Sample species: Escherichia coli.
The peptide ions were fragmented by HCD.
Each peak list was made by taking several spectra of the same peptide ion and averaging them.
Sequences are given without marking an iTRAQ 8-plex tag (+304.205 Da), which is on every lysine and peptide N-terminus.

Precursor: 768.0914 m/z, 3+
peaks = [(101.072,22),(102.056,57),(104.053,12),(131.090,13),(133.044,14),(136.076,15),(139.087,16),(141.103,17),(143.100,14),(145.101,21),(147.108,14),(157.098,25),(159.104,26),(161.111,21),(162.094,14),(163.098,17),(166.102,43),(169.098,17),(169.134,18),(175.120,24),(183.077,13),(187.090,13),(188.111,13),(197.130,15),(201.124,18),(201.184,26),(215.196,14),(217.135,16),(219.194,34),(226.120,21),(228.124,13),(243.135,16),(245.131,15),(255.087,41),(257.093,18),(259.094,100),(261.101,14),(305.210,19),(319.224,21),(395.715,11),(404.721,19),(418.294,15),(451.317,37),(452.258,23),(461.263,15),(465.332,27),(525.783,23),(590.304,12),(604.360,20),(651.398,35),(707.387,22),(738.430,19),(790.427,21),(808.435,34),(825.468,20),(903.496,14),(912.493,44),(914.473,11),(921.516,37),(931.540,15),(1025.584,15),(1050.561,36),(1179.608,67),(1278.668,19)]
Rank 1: GELLVDPEPVLLQEYQR (low)
Assignments: 175.120 is y1, 604.360 is b3, 931.540 is b6, 101.072 is imm. Q, 102.056 is imm. E, 136.076 is imm. Y, 305.210 is tag ion